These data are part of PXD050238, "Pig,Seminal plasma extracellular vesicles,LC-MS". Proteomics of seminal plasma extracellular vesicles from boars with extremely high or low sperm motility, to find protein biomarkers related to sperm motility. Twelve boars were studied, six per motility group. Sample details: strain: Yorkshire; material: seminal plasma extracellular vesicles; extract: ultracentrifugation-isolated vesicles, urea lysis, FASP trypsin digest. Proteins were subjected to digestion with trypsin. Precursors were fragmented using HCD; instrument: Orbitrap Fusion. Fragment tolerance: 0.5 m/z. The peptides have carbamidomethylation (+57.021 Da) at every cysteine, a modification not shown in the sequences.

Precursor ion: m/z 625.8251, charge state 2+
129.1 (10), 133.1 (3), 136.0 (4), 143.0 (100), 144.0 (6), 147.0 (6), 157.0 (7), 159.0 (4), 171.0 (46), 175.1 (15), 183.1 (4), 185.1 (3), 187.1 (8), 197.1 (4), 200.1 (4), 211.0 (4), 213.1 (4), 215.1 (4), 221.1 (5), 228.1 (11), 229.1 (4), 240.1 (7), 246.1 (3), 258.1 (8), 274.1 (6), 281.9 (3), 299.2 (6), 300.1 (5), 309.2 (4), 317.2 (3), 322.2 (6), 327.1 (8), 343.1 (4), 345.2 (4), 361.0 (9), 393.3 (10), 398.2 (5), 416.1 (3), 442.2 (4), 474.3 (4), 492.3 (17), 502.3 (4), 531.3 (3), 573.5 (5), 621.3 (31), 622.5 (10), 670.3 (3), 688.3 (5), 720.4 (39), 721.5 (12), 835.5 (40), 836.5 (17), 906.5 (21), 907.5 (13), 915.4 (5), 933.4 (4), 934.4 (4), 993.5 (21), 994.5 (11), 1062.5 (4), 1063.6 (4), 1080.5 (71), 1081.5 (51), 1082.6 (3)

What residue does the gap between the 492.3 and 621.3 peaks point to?
The spacing comes out at 129.0. That corresponds to glutamate (E), residue mass 129.0.

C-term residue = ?
F (phenylalanine).

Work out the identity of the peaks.
a2+	143.0
y10+	1080.5
y10+ iso1	1081.5
b2+	171.0
y7+	835.5
y6+	720.4
y5+	621.3
y8+	906.5
y9+	993.5
y7+ iso1	836.5
y4+	492.3
y8+ iso1	907.5
y6+ iso1	721.5
y9+ iso1	994.5
y5+ iso1	622.5
y3+	393.3
y6++	361.0
b4-H2O+	327.1
b3+	258.1
b3-H2O+	240.1
y2+	322.2
b5-H2O+	398.2
b4+	345.2
y4-H2O+	474.3
y10-H2O+	1062.5
a4+	317.2
b6+	531.3

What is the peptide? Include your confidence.
AVSSADVEVARF
Match probability: 99%

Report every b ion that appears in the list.
b2, b3, b4 and b6.